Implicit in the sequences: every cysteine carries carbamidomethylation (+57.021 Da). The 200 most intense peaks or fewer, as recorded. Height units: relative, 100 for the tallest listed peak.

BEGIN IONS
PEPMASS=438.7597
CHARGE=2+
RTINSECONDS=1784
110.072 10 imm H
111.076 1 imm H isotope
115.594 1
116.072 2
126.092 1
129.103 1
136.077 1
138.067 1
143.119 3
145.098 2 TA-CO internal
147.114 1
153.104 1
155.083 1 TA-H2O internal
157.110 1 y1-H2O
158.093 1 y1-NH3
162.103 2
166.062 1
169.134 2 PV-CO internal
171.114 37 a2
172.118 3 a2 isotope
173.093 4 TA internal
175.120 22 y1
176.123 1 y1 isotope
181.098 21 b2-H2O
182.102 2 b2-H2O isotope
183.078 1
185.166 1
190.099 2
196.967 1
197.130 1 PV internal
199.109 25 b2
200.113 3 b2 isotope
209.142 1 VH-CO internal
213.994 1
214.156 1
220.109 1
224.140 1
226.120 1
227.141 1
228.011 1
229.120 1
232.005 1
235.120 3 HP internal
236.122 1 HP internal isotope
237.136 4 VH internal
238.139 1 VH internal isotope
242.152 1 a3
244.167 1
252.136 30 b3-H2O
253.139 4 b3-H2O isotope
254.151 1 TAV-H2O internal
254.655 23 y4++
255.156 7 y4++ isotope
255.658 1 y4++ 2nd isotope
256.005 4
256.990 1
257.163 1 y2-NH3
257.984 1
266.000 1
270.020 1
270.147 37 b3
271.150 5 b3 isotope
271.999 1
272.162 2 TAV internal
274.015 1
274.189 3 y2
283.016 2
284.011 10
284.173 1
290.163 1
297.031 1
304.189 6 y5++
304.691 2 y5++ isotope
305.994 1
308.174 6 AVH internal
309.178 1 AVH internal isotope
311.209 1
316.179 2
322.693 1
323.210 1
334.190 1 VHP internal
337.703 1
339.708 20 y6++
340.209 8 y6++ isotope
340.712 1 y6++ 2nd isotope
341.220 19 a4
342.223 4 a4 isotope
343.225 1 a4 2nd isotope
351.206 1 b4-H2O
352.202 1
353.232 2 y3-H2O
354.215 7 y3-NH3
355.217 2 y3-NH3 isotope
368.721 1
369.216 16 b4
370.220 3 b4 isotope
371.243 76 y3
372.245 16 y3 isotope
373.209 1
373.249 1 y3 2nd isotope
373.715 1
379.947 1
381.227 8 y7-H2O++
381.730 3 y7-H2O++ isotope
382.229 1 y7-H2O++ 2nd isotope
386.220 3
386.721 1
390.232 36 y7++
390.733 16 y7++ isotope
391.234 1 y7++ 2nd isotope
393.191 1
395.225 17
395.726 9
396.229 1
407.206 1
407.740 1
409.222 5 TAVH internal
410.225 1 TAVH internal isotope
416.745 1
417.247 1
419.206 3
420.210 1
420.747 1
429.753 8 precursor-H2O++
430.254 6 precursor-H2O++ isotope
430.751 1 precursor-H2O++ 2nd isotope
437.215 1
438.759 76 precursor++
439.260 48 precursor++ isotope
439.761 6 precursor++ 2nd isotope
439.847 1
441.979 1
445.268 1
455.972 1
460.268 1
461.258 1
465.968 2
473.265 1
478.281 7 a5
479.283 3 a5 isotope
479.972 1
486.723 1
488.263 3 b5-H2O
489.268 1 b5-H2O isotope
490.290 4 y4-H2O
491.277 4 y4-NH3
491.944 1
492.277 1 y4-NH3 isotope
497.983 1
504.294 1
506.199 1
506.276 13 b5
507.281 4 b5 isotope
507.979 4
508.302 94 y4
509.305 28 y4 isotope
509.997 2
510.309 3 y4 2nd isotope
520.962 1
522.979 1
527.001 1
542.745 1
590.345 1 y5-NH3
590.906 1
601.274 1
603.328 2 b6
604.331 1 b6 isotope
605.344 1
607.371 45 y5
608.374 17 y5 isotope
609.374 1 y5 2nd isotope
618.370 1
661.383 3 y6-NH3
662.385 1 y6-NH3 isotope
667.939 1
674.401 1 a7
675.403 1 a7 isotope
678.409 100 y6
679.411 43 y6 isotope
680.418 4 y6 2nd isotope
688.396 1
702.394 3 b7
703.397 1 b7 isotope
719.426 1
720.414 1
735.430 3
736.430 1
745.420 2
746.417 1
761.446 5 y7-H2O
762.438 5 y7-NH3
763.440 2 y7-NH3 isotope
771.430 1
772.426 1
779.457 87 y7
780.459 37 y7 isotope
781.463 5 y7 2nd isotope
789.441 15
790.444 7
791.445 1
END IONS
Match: PTAVHPVR (very strong, 99%)
Modifications: none | Elemental formula: C39H65N13O10 | Theoretical neutral mass: 875.4977 Da | Precursor error: +8.1 ppm | Explained intensity: 89% | Taxon: Homo sapiens | Measured neutral mass: 875.505 Da

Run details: Organism of origin: Homo sapiens. Note that fragmentation was by HCD.